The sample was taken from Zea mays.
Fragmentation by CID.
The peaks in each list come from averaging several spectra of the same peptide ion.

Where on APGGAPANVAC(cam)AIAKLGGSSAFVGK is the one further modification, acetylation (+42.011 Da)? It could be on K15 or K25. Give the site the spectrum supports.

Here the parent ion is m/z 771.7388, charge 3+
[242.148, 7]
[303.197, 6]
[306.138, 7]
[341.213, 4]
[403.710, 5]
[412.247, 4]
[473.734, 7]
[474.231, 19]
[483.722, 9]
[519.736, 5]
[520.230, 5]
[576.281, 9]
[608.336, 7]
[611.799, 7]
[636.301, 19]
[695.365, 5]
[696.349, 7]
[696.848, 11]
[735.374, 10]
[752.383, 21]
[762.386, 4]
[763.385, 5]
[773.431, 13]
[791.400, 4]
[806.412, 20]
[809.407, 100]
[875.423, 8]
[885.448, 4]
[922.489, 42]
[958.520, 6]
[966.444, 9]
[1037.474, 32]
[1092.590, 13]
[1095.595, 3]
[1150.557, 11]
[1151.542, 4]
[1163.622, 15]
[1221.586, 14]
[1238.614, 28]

Site: K15. Peptide: APGGAPANVAC(cam)AIAK(ac)LGGSSAFVGK. The evidence from y8 at 752.383, y9 at 809.407 and y10 at 922.489 fits K15 and not K25.

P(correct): 99%
Ion assignments:
m/z 242.148: AK(ac) internal
m/z 303.197: y3
m/z 306.138: SAF internal
m/z 341.213: K(ac)LG internal
m/z 412.247: AK(ac)LG internal
m/z 608.336: y6
m/z 636.301: b8
m/z 695.365: y7
m/z 696.349: b15²⁺
m/z 696.848: b15²⁺ M+1
m/z 735.374: b9
m/z 752.383: y8
m/z 791.400: y9-H2O
m/z 806.412: b10
m/z 809.407: y9
m/z 922.489: y10
m/z 966.444: b11
m/z 1037.474: b12
m/z 1092.590: y11
m/z 1150.557: b13
m/z 1151.542: b13 M+1
m/z 1163.622: y12
m/z 1221.586: b14